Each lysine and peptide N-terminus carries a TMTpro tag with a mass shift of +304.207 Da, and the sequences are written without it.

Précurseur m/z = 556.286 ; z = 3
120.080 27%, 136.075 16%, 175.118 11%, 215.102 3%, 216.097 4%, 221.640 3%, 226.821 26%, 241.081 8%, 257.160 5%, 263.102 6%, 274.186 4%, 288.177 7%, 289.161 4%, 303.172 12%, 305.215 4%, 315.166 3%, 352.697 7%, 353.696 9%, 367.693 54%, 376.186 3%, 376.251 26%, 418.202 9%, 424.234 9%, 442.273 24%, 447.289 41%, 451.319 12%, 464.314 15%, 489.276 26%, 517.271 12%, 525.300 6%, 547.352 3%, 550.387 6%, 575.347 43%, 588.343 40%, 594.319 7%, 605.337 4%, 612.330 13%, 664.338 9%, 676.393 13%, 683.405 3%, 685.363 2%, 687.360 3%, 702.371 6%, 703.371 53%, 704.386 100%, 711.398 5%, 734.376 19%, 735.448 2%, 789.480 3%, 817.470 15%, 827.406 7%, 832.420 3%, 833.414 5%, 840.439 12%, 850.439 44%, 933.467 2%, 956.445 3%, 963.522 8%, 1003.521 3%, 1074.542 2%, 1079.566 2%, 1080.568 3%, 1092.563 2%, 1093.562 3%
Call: GYSVEYFVEGGR [firm]
Modifications: only the fixed ones | Molecular formula: C70[13C]7H112N16[15N]2O23 | Monoisotopic mass: 1665.8323 Da | Intensity explained: 18% | Bond coverage: 9 of 11 | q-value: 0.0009 | Precursor neutral mass: 1665.836 Da
Fragment ions:
120.080 27% "imm F", 136.075 16% "imm Y", 175.118 11% "y1", 215.102 3% "?", 216.097 4% "?", 221.640 3% "?", 226.821 26% "?", 241.081 8% "?", 257.160 5% "?", 263.102 6% "?", 274.186 4% "?", 288.177 7% "?", 289.161 4% "y3", 303.172 12% "?", 305.215 4% "intact tag", 315.166 3% "?", 352.697 7% "?", 353.696 9% "?", 367.693 54% "?", 376.186 3% "?", 376.251 26% "?", 418.202 9% "y4", 424.234 9% "?", 442.273 24% "?", 447.289 41% "?", 451.319 12% "?", 464.314 15% "?", 489.276 26% "?", 517.271 12% "y5", 525.300 6% "b2", 547.352 3% "?", 550.387 6% "?", 575.347 43% "?", 588.343 40% "?", 594.319 7% "b3-H2O", 605.337 4% "?", 612.330 13% "b3", 664.338 9% "y6", 676.393 13% "?", 683.405 3% "a4", 685.363 2% "?", 687.360 3% "?", 702.371 6% "?", 703.371 53% "?", 704.386 100% "?", 711.398 5% "b4", 734.376 19% "?", 735.448 2% "?", 789.480 3% "?", 817.470 15% "?", 827.406 7% "y7", 832.420 3% "?", 833.414 5% "?", 840.439 12% "b5", 850.439 44% "?", 933.467 2% "?", 956.445 3% "y8", 963.522 8% "?", 1003.521 3% "?", 1074.542 2% "?", 1079.566 2% "?", 1080.568 3% "?", 1092.563 2% "?", 1093.562 3% "?"

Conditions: enzyme=trypsin. Run on Orbitrap Fusion Lumos.